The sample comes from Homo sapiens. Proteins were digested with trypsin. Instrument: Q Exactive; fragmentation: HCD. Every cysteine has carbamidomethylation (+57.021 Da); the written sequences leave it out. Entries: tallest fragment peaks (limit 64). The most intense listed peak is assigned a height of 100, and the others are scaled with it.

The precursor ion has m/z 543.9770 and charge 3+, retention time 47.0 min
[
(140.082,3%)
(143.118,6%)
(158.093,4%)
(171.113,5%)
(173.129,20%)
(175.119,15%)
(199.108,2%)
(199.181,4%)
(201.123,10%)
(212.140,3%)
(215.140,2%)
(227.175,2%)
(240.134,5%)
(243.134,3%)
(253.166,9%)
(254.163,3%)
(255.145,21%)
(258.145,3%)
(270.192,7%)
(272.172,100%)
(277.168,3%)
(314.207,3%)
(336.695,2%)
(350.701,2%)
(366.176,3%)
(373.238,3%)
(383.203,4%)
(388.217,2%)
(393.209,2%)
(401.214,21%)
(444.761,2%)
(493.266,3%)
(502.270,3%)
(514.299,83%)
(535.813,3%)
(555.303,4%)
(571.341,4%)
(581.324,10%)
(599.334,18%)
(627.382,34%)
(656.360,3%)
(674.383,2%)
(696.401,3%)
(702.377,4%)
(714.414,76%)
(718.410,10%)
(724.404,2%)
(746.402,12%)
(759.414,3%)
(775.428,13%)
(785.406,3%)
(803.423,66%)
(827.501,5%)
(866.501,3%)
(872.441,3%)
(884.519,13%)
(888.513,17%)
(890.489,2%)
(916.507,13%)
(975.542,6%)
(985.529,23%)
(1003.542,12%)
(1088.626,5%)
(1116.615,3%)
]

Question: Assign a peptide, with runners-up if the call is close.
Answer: LRMPTFGLSLLEPR
Posterior probability: 99%
Other possibilities: -

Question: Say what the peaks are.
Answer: 143.12 [internal GL-CO] | 158.09 [y1-NH3] | 171.11 [internal GL] | 173.13 [internal LS-CO] | 175.12 [y1] | 199.11 [internal PT] | 199.18 [internal LL-CO] | 201.12 [internal LS] | 215.14 [internal LE-CO] | 227.18 [internal LL] | 240.13 [internal GLS-H2O] | 243.13 [internal LE] | 253.17 [b2-NH3] | 254.16 [y2-H2O] | 255.15 [y2-NH3] | 258.15 [internal GLS] | 270.19 [b2] | 272.17 [y2] | 314.21 [internal LSL] | 373.24 [a3] | 383.20 [y3-H2O] | 393.21 [b7-H2O++] | 401.21 [y3] | 493.27 [b9-H2O++] | 502.27 [b9++] | 514.30 [y4] | 571.34 [a5] | 581.32 [b5-H2O] | 599.33 [b5] | 627.38 [y5] | 696.40 [y6-H2O] | 714.41 [y6] | 718.41 [a6] | 746.40 [b6] | 775.43 [a7] | 785.41 [b7-H2O] | 803.42 [b7] | 827.50 [y7] | 866.50 [y8-H2O] | 884.52 [y8] | 888.51 [a8] | 916.51 [b8] | 975.54 [a9] | 985.53 [b9-H2O] | 1003.54 [b9] | 1088.63 [a10] | 1116.62 [b10]

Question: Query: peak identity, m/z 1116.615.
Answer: The peak at m/z 1116.615 belongs to b10, i.e. the first 10 residues (LRMPTFGLSL), charge 1+.